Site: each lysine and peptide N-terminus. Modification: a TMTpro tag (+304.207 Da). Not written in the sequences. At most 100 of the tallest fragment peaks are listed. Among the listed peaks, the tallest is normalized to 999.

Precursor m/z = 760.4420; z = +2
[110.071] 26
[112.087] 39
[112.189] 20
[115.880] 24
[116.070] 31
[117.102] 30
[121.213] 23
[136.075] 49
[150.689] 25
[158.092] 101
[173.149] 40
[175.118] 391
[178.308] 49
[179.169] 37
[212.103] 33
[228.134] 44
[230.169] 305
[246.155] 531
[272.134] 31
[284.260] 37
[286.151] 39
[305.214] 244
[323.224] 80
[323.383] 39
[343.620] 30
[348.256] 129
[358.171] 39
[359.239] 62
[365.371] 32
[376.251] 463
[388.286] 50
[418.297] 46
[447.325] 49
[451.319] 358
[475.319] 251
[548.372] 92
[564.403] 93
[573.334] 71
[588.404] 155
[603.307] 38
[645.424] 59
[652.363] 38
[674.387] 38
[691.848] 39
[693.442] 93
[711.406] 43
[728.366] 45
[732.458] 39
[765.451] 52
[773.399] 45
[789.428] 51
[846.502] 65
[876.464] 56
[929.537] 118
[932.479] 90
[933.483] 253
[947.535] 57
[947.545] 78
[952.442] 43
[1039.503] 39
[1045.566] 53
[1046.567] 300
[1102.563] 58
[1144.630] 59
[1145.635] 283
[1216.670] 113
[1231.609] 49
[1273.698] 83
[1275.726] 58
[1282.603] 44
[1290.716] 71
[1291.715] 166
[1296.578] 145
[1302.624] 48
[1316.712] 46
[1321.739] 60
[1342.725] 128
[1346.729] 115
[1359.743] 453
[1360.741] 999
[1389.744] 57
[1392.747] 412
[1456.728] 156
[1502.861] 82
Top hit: AVIGSNTVVEAR (99%)
Elemental formula: C59[13C]7H115N17[15N]2O21
Calculated monoisotopic mass: 1518.8690 Da
Precursor error: +0.3 ppm
Intensity explained: 32%
Bond coverage: 9 of 11
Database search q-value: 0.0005
From protein: Septin-4 (Septin4, P28661)
Precursor neutral mass: 1518.869 Da
Cleavage: one end was not made by the enzyme
Peak assignments: y2+ 246.155, b1+ 376.251, y1+ 175.118, b2+ 475.319, tag ion 305.214, b3+ 588.404, a1+ 348.256, b7-H2O+ 929.537, y1-NH3+ 158.092, y9+ 932.479, b7+ 947.545, y5+ 573.334, b6+ 846.502, b4+ 645.424, y11+ 1144.630, y10+ 1045.566, a2+ 447.325, b5+ 732.458, imm R-NH3 112.087, y3-NH3+ 358.171, y6+ 674.387

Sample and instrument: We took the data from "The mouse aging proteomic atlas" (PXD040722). The sample is from Mus musculus. Conditions of this sample: strain: C57BL/6J; genotype: wild type; mixed in run: ages 6, 15, 24 and 30 months. Protein digestion was performed with trypsin. Note that the instrument was Orbitrap Fusion Lumos.